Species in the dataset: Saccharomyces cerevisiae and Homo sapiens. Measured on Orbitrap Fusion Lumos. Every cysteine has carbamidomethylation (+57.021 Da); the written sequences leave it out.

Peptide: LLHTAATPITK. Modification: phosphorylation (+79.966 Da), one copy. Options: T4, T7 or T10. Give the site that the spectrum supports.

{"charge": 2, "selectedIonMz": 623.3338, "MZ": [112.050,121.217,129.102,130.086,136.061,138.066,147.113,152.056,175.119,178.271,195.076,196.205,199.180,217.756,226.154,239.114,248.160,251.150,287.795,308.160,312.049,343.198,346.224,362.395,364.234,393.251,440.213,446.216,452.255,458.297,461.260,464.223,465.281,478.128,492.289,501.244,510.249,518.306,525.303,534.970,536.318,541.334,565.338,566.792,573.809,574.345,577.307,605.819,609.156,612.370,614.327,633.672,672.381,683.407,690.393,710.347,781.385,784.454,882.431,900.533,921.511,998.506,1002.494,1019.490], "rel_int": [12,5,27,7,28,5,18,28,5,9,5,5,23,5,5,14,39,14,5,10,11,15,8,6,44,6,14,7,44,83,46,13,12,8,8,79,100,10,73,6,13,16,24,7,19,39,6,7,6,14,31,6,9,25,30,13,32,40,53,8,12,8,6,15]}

The residue carrying it is T7: LLHTAAT[Phospho]PITK. When tested against b5 at 536.318, y6 at 710.347 and y7 at 781.385, the placement at T7 holds and the placement at T4 does not. Localization to T7 is in line with y2 at 248.160, y4 at 458.297 and b9 at 998.506; localization to T10 is not.

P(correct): 0.99
Marked peaks: y1-H2O (129.102); y1-NH3 (130.086); y1 (147.113); a2 (199.180); internal HT (239.114); y2 (248.160); internal LH (251.150); b3-H2O (346.224); b3 (364.234); y4 (458.297); y9-H3PO4++ (461.260); b4 (465.281); y9-H2O++ (501.244); y9++ (510.249); b5-H2O (518.306); b5 (536.318); y5-H3PO4 (541.334); y10++ (566.792); precursor-H3PO4++ (574.345); y6-H3PO4 (612.370); precursor-H2O++ (614.327); y7-H3PO4 (683.407); b7-H3PO4 (690.393); y6 (710.347); y7 (781.385); y8-H3PO4 (784.454); y8 (882.431); b9-H3PO4 (900.533); y9-H3PO4 (921.511); b9 (998.506); y9 (1019.490)